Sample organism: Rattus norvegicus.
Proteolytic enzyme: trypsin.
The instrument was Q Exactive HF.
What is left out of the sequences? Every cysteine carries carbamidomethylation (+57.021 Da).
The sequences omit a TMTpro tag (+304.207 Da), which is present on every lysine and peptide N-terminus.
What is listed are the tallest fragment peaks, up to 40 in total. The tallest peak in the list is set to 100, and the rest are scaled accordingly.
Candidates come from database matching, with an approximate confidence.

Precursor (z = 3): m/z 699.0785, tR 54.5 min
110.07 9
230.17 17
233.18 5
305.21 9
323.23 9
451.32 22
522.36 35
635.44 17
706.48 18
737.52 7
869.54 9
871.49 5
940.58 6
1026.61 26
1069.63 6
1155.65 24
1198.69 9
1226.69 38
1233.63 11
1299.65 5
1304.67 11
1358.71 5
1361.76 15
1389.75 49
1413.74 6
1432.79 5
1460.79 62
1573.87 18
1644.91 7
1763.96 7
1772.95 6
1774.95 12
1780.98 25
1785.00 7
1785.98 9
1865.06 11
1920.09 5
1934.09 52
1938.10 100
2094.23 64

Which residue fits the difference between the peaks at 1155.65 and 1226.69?
With a residue mass of 71.04, alanine (A) matches the gap of 71.04.

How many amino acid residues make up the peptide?
The peptide has 11 residues.

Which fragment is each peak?
451.32 -> y1 +K | 522.36 -> y2 +A | 635.44 -> y3 +I | 706.48 -> y4 +A | 869.54 -> y5 +Y | 940.58 -> y6 +A | 1069.63 -> y7 +E | 1358.71 -> y10 +SSD | 737.52 -> b1 +K | 1026.61 -> b4 +SSD | 1155.65 -> b5 +E | 1226.69 -> b6 +A | 1389.75 -> b7 +Y | 1460.79 -> b8 +A | 1573.87 -> b9 +I | 1644.91 -> b10 +A | 1198.69 -> a6 | 1361.76 -> a7 | 1432.79 -> a8 | 305.21 -> whole tag

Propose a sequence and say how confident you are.
KSSDEAYAIAK (prob. 99%)